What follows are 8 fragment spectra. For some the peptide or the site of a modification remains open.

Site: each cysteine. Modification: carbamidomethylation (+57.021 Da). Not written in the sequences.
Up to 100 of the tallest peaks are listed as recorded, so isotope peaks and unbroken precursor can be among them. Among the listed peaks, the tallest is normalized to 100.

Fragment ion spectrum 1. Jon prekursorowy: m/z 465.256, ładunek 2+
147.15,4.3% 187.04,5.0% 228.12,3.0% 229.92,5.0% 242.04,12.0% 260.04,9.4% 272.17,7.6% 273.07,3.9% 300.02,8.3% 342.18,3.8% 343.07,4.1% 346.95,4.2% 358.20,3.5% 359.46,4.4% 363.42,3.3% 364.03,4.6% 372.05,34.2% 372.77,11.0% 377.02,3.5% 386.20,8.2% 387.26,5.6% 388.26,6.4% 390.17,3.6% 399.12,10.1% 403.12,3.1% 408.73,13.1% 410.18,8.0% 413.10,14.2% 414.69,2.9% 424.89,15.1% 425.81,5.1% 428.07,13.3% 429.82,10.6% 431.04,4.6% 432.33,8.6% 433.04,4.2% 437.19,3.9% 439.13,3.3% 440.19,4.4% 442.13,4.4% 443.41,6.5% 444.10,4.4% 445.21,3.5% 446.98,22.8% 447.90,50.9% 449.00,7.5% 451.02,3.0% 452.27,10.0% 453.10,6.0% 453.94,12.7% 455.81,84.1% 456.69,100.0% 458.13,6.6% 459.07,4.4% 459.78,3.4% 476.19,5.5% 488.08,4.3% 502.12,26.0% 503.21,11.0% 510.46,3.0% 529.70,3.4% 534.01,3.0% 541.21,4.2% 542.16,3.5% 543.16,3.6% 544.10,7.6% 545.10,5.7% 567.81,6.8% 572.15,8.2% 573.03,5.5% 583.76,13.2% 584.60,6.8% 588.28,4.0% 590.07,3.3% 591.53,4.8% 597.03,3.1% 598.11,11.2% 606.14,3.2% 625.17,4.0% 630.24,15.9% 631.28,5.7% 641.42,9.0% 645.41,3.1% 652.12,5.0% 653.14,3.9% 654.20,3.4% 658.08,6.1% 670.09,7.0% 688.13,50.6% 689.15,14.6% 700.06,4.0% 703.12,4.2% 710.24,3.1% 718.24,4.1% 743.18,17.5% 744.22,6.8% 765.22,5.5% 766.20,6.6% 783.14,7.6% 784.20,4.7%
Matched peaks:
260.04,y2 +LK
502.12,y4 +NQ
630.24,y5 +Q
743.18,y6 +L
372.05,y6(2+)
429.82,y7(2+) +D
300.02,b3 +ADL
428.07,b4 +Q
670.09,b6 +NQ
242.04,y2-H2O
765.22,b7-H2O
766.20,b7-NH3
455.81,prec-H2O(2+)
503.21,y4+i
631.28,y5+i
744.22,y6+i
Likeliest peptide: ADLQNQLK
Estimated confidence: 90%
Alternatives: n/a
Modified residues: none
Bond coverage: 5 of 7
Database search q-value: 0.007
Protein: 60S ribosomal protein L35 (KP509_10G004300, A0A8T2TYK6)
Measured neutral mass: 928.497 Da

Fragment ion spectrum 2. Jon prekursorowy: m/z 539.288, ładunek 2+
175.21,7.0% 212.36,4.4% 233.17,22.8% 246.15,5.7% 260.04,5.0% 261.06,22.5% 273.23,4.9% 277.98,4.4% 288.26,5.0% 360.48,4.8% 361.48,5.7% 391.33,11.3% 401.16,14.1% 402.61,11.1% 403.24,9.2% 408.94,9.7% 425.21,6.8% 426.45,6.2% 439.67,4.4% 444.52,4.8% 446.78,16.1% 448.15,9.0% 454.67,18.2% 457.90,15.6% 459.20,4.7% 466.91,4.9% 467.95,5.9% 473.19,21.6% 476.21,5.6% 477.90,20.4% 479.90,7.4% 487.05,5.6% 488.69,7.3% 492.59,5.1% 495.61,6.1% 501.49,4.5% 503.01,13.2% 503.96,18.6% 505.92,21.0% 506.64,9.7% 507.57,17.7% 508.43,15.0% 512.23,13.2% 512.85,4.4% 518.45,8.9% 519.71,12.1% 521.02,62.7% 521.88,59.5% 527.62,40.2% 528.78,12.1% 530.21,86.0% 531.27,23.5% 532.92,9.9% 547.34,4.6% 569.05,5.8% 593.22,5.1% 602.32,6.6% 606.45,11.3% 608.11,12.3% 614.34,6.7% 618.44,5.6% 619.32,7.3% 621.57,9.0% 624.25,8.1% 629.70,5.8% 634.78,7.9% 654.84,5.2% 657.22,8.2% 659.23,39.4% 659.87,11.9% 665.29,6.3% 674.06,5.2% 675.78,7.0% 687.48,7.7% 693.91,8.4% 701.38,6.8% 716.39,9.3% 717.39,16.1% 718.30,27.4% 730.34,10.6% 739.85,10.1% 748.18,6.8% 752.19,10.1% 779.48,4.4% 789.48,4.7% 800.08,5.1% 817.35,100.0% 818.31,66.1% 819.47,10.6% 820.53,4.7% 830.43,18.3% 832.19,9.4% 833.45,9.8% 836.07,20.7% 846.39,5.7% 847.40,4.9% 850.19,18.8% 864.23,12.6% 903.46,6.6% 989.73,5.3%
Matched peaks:
175.21,y1 +R
246.15,y2 +A
473.19,y5 +AGV
602.32,y6 +E
659.23,y7 +G
730.34,y8 +A
817.35,y9 +S
261.06,b2 +FI
476.21,b5 +SAG
832.19,b9
903.46,b10 +A
401.16,b4-H2O
233.17,a2
530.21,prec-H2O(2+)
818.31,y9+i
Likeliest peptide: FISAGEAGVAR
Estimated confidence: 98%
Alternatives: n/a
Modified residues: none
Bond coverage: 7 of 10
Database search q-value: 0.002
Protein: Peroxisomal membrane protein 11C (KP509_31G031300, A0A8T2QYK7)
Measured neutral mass: 1076.561 Da

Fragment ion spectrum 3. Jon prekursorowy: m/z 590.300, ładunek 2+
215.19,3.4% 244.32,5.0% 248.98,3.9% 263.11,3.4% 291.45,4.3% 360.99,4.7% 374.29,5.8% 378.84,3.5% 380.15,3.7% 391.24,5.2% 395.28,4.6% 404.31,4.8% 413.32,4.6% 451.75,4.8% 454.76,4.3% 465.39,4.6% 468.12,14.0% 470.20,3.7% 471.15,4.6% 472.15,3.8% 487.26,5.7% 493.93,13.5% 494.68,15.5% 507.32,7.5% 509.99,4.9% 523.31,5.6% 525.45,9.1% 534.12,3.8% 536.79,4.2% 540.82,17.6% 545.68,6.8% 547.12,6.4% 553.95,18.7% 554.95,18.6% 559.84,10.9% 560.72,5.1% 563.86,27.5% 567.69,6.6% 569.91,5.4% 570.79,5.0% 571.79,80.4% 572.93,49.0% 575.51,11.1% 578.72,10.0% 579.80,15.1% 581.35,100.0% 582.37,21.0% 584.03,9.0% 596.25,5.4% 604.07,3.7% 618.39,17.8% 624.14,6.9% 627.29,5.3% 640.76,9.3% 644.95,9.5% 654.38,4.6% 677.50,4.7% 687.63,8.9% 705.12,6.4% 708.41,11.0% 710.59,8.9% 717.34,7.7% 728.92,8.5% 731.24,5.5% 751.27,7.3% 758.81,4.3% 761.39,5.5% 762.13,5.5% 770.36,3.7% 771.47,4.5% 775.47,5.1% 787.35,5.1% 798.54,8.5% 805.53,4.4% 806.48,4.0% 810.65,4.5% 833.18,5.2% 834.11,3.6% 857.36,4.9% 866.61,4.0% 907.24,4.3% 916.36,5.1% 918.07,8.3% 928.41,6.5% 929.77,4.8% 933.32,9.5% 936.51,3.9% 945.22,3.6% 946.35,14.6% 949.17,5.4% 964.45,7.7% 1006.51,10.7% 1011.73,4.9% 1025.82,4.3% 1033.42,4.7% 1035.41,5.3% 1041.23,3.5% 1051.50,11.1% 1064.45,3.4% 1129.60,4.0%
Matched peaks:
805.53,y7
936.51,y8 +M
1051.50,y9 +D
575.51,b5
787.35,y7-H2O
581.35,prec-H2O(2+)
Likeliest peptide: KDMSLEESLK
Estimated confidence: 45%
Alternatives: n/a
Measured neutral mass: 1178.585 Da

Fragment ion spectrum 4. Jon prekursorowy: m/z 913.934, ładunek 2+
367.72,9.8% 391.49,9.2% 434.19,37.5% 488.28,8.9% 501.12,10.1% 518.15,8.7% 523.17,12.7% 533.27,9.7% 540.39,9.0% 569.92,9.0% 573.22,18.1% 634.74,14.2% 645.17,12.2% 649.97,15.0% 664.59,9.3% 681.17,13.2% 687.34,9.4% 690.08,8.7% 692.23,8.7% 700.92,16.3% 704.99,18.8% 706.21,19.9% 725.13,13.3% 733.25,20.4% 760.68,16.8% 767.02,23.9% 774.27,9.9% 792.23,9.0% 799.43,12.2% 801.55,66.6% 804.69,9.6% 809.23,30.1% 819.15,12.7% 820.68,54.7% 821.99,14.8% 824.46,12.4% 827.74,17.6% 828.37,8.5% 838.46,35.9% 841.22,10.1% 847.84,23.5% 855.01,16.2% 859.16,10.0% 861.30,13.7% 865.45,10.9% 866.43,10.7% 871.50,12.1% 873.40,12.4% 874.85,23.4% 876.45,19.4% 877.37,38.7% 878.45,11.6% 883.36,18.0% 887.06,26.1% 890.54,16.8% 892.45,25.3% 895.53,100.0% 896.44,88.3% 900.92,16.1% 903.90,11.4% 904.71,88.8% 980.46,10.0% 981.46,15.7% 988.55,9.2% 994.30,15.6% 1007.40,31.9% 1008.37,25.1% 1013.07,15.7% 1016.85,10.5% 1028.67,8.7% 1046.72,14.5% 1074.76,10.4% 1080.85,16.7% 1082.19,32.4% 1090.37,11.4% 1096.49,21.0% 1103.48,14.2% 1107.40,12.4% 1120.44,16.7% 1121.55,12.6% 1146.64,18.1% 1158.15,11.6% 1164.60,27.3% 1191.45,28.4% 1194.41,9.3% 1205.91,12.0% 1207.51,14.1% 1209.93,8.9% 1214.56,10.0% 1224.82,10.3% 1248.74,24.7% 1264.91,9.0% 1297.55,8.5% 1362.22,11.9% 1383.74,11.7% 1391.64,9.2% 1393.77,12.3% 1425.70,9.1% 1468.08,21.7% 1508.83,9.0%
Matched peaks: -
Likeliest peptide: no confident match
Measured neutral mass: 1825.853 Da

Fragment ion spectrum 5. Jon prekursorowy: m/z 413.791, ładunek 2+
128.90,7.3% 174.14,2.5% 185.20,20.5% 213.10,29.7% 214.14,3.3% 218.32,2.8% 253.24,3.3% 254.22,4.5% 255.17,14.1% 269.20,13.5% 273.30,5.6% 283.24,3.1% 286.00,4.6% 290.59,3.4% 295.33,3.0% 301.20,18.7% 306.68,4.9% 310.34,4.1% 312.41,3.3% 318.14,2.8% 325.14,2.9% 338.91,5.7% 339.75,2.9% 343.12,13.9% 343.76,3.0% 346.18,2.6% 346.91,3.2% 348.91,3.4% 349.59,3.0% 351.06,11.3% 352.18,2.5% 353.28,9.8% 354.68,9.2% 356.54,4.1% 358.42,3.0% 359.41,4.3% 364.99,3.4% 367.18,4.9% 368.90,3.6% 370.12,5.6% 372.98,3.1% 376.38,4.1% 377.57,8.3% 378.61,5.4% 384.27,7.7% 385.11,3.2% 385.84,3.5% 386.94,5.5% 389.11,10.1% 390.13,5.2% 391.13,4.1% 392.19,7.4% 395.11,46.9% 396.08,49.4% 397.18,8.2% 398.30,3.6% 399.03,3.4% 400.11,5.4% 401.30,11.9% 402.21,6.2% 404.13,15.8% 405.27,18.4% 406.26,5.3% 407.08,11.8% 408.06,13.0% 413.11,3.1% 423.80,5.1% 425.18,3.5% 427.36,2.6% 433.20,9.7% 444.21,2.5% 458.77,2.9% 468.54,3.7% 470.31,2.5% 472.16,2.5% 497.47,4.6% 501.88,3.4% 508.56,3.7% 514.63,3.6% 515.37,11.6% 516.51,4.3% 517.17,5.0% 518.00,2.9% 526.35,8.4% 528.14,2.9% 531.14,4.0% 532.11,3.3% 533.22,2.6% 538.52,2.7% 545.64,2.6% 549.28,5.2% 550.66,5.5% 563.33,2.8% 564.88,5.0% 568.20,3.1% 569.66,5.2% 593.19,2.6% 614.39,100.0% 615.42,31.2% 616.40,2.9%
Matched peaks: -
Likeliest peptide: unknown
Measured neutral mass: 825.567 Da

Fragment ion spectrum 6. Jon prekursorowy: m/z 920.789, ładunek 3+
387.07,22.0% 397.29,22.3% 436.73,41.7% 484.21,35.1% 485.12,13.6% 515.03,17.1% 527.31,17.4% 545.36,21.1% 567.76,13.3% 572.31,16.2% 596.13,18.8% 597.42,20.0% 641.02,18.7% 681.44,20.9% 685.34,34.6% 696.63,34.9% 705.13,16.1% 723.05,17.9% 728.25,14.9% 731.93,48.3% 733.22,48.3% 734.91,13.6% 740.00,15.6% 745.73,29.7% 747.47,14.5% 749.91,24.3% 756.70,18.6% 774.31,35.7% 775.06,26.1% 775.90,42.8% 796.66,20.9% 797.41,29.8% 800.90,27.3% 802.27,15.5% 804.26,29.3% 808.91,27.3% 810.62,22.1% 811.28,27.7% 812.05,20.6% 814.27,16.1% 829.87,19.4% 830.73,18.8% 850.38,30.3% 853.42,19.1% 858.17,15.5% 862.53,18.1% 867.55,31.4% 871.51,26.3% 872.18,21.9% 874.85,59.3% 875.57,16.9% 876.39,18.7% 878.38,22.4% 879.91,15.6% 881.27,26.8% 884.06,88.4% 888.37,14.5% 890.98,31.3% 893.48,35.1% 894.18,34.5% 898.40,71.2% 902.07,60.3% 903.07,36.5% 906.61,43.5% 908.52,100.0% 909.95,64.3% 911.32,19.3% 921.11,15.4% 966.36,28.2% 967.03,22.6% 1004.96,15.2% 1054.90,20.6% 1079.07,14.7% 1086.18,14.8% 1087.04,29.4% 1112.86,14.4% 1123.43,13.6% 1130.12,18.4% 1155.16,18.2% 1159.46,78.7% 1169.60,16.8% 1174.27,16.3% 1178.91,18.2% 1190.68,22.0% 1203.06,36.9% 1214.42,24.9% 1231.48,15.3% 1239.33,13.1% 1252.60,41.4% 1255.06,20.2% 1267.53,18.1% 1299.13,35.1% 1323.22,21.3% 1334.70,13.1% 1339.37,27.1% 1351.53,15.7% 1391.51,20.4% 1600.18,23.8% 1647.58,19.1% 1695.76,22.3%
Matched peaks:
397.29,y3 +YSK
1391.51,y12
696.63,y12(2+)
731.93,y13(2+) +A
796.66,y14(2+) +E
966.36,y17(2+) +VQI
1087.04,y19(2+) +QI
1159.46,y21(2+) +SG
1252.60,y23(2+) +GE
878.38,y24(3+) +E
1169.60,b11
685.34,b13(2+) +EA
811.28,b8-H2O
911.32,b9-NH3
641.02,b12-H2O(2+)
893.48,b17-H2O(2+)
853.42,y7-NH3 or y15(2+)
Likeliest peptide: QEGESGQIVQIEAPIHSSNVM(ox)LYSK
Estimated confidence: 75%
Alternatives: n/a
Measured neutral mass: 2759.345 Da

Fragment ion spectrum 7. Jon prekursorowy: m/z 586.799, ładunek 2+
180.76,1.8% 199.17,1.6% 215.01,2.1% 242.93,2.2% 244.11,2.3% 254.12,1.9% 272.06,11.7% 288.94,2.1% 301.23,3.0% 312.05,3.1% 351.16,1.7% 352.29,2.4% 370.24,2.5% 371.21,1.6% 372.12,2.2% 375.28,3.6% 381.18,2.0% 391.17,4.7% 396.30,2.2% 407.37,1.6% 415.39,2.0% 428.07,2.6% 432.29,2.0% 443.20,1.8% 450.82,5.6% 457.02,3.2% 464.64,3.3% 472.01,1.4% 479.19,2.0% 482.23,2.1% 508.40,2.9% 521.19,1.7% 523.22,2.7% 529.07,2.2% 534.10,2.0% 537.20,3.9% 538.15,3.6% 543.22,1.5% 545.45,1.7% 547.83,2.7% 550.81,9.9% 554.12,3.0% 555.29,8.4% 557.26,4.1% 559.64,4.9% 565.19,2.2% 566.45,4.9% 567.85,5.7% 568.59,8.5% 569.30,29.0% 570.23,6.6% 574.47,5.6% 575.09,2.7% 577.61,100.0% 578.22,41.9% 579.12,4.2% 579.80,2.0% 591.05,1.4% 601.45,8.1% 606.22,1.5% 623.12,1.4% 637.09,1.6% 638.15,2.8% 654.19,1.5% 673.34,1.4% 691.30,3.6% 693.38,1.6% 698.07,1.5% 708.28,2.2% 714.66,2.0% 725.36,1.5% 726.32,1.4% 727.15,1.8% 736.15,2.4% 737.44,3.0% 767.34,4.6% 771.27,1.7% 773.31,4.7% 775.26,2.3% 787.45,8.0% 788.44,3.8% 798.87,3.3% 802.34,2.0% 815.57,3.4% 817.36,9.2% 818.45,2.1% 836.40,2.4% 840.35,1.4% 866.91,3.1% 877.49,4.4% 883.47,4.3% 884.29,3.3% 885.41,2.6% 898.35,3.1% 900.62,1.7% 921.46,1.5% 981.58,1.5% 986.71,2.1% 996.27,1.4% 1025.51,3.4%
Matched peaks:
272.06,y2 +PR
601.45,y5 +TEV
817.36,y7 +SE
242.93,b2 +QN
802.34,b7
482.23,y4-H2O
555.29,b5-NH3
883.47,b8-H2O
215.01,a2
577.61,prec-H2O(2+)
818.45,y7+i
Likeliest peptide: QNLSETEVPR
Estimated confidence: 75%
Alternatives: n/a
Measured neutral mass: 1171.583 Da

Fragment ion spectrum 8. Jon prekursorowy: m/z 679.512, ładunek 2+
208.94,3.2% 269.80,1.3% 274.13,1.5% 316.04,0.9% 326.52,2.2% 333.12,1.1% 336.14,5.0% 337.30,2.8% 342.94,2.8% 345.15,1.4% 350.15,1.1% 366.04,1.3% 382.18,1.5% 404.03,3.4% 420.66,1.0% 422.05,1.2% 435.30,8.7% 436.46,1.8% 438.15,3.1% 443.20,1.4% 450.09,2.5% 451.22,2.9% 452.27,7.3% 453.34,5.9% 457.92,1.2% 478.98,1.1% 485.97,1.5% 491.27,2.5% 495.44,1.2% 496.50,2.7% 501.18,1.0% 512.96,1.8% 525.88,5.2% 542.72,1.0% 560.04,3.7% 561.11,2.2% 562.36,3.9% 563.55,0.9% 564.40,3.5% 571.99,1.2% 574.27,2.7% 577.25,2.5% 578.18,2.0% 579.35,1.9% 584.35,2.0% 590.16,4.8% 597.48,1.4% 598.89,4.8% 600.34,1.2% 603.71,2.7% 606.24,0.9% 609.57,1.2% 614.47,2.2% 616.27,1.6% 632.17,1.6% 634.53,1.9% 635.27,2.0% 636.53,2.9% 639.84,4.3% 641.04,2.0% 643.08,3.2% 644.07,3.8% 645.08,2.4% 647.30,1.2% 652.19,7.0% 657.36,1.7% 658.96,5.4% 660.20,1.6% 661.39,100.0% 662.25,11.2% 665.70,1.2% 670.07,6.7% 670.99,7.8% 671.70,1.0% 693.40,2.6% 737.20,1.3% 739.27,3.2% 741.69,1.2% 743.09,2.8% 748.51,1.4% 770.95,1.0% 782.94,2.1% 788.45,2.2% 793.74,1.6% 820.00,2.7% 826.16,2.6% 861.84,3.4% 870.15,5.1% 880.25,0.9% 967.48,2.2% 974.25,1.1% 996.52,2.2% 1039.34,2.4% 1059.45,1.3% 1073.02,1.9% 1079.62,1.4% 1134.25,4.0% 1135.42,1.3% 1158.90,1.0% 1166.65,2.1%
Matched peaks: -
Likeliest peptide: none found
Measured neutral mass: 1357.009 Da

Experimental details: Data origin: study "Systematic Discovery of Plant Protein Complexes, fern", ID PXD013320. organism=Ceratopteris richardii. Digestion protease: trypsin. Acquisition instrument: Orbitrap Fusion. MS2 resolution: low (0.5 m/z tolerance).